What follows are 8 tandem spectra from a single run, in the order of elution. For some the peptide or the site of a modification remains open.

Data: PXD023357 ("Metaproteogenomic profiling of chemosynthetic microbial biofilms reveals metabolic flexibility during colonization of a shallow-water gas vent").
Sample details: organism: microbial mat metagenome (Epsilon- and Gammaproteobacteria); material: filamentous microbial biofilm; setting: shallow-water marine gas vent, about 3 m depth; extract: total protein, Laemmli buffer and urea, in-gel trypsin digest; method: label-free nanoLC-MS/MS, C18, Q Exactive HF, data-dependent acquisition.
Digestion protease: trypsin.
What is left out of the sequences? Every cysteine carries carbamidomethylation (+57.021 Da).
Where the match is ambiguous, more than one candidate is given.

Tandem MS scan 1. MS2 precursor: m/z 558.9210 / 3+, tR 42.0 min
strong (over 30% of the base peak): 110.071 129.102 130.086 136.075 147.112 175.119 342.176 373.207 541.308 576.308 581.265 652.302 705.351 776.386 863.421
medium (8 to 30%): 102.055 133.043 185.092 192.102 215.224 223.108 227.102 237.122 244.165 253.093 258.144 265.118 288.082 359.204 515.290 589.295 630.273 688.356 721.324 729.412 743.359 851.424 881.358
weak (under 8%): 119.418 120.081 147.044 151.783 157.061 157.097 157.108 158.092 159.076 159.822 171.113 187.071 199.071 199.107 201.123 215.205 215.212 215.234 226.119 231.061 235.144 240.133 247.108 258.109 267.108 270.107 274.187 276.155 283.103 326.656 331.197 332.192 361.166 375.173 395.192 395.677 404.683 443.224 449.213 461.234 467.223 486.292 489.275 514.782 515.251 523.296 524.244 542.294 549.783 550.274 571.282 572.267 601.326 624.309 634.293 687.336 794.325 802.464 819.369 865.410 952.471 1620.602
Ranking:
1) HDTIGGACSAESNTVR 0.99
Explained peaks:
102.055 → E immonium
110.071 → H immonium
133.043 → C(cam) immonium
157.108 → y1-H2O+
158.092 → y1-NH3+
175.119 → y1+
253.093 → b2+
274.187 → y2+
326.656 → b7++
449.213 → b4-H2O+
467.223 → b4+
489.275 → y4+
524.244 → b5+
576.308 → y5+
581.265 → b6+
624.309 → a7+
634.293 → b7-H2O+
652.302 → b7+
687.336 → y6-H2O+
705.351 → y6+
776.386 → y7+
794.325 → b8-H2O+
863.421 → y8+
881.358 → b9-H2O+

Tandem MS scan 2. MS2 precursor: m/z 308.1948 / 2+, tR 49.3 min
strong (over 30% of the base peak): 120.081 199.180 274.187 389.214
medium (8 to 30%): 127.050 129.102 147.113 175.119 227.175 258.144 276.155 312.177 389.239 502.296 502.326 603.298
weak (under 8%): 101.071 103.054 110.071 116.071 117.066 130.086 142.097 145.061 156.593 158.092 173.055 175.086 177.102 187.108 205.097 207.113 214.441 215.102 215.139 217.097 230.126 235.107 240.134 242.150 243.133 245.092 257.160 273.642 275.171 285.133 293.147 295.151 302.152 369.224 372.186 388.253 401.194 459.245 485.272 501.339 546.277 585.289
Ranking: unidentified

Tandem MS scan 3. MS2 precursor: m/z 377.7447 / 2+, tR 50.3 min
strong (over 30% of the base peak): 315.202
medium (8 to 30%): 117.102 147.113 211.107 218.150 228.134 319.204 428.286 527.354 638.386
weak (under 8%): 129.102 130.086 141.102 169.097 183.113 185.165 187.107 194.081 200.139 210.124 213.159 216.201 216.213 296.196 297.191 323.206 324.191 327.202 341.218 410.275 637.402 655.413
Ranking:
1) VQVIPAK 0.95
Explained peaks:
129.102 → y1-H2O+
130.086 → y1-NH3+
141.102 → internal PA-CO
147.113 → y1+
169.097 → internal PA
185.165 → internal VI-CO
200.139 → a2+
210.124 → b2-H2O+
211.107 → b2-NH3+
213.159 → internal VI
218.150 → y2+
228.134 → b2+
297.191 → y3-H2O+
315.202 → y3+
327.202 → b3+
341.218 → internal QVI
410.275 → y4-H2O+
428.286 → y4+
527.354 → y5+
638.386 → y6-NH3+
655.413 → y6+

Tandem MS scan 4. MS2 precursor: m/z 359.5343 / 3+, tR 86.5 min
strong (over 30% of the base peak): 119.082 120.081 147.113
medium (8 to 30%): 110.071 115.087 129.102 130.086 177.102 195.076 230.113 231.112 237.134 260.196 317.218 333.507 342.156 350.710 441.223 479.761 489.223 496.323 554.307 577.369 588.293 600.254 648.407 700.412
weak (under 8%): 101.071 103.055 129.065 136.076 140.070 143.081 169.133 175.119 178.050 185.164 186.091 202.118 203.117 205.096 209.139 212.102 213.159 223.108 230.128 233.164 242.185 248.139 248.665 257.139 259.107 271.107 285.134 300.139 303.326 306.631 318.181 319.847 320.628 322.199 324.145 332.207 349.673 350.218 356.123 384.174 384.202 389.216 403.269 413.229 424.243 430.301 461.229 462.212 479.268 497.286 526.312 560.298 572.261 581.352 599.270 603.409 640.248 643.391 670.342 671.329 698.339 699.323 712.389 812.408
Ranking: unknown

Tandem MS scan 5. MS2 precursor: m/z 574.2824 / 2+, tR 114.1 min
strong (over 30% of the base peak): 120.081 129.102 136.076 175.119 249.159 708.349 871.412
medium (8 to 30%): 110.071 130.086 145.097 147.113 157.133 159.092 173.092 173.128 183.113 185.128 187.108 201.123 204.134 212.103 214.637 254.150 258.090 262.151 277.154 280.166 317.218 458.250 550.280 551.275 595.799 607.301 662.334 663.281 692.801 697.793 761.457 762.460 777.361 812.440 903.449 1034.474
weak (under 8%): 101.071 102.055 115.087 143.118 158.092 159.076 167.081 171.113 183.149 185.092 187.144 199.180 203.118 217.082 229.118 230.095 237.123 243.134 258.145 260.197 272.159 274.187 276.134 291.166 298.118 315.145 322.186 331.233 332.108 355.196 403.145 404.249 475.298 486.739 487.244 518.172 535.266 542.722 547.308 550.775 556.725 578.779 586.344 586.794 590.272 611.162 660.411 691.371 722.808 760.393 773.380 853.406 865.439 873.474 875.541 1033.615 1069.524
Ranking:
1) LYYTGPMFR 0.95
Explained peaks:
120.081 → F immonium
136.076 → Y immonium
158.092 → y1-NH3+
175.119 → y1+
249.159 → a2+
277.154 → b2+
322.186 → y2+
550.280 → y4+
590.272 → y5-NH3+
607.301 → y5+
708.349 → y6+
853.406 → y7-H2O+
871.412 → y7+
1034.474 → y8+

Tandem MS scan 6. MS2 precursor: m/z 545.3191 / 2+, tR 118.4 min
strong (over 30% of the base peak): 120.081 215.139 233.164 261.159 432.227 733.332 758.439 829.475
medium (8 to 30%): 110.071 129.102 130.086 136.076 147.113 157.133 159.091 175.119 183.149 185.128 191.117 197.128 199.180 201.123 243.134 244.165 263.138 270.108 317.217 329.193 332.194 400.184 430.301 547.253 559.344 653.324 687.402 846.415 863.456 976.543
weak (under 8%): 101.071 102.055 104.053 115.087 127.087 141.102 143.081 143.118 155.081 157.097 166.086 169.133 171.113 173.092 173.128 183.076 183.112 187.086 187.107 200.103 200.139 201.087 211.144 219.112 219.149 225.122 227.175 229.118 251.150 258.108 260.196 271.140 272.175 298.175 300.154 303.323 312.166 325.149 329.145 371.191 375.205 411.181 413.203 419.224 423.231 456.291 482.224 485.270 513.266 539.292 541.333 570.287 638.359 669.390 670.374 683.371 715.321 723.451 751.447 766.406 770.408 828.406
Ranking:
1) LFAAQELGLK 0.99
Explained peaks:
101.071 → Q immonium
102.055 → E immonium
115.087 → internal AA-CO
120.081 → F immonium
129.102 → y1-H2O+
130.086 → y1-NH3+
143.081 → internal AA
143.118 → internal LG-CO
147.113 → y1+
171.113 → internal LG
191.117 → internal FA-CO
200.103 → internal AQ
215.139 → internal EL-CO
219.112 → internal FA
225.122 → internal EL-H2O
233.164 → a2+
243.134 → internal EL
258.108 → internal QE
260.196 → y2+
261.159 → b2+
271.140 → internal AAQ
300.154 → internal ELG
317.217 → y3+
329.145 → internal AQE
332.194 → b3+
371.191 → internal QEL
400.184 → internal AAQE
430.301 → y4+
541.333 → y5-H2O+
559.344 → y5+
669.390 → y6-H2O+
670.374 → y6-NH3+
687.402 → y6+
758.439 → y7+
829.475 → y8+
976.543 → y9+

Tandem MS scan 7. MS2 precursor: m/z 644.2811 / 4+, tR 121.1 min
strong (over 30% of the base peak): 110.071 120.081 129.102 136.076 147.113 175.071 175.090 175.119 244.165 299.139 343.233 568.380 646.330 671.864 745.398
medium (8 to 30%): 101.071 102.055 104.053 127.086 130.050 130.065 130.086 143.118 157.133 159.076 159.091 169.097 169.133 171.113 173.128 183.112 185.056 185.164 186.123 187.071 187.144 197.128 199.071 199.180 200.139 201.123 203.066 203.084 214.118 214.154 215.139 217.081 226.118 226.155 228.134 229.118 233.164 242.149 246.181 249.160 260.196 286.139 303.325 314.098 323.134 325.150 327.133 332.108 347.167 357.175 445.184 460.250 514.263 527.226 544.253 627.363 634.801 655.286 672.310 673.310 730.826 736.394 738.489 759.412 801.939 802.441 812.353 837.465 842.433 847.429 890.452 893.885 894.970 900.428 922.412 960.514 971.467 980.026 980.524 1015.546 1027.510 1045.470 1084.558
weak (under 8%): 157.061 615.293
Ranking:
1) DSEVDNKYYDCSAHMLWIGDR 0.99
Explained peaks:
102.055 → E immonium
104.053 → M immonium
110.071 → H immonium
136.076 → Y immonium
159.091 → W immonium
175.071 → a2+
175.119 → y1+
185.056 → b2-H2O+
203.066 → b2+
286.139 → internal IGD
314.098 → b3-H2O+
332.108 → b3+
347.167 → y3+
460.250 → y4+
514.263 → y8++
646.330 → y5+
673.310 → y11++
730.826 → y12++
759.412 → y6+
812.353 → y13++
890.452 → y7+
893.885 → y14++
1027.510 → y8+

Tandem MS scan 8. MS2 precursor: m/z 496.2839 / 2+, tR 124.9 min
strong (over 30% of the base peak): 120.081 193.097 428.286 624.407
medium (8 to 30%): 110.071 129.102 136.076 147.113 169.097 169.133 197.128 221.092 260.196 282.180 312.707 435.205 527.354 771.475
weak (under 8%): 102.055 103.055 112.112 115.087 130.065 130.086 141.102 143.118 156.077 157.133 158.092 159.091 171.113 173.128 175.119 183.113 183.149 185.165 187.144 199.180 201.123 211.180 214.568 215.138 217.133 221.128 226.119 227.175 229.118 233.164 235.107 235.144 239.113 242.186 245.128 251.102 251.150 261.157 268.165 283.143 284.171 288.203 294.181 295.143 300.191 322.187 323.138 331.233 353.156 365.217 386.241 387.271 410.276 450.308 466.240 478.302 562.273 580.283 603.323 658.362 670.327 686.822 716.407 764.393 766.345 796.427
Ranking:
1) GYFPVPALK 0.98
Explained peaks:
120.081 → F immonium
129.102 → y1-H2O+
130.086 → y1-NH3+
136.076 → Y immonium
141.102 → internal PA-CO
147.113 → y1+
169.097 → internal PA
169.133 → internal PV-CO
193.097 → a2+
197.128 → internal PV
217.133 → internal FP-CO
221.092 → b2+
242.186 → y2-H2O+
245.128 → internal FP
260.196 → y2+
268.165 → internal VPA
282.180 → internal PAL
294.181 → internal PVP
312.707 → y6++
331.233 → y3+
365.217 → internal PVPA
386.241 → y7++
410.276 → y4-H2O+
428.286 → y4+
478.302 → internal PVPAL
527.354 → y5+
624.407 → y6+
771.475 → y7+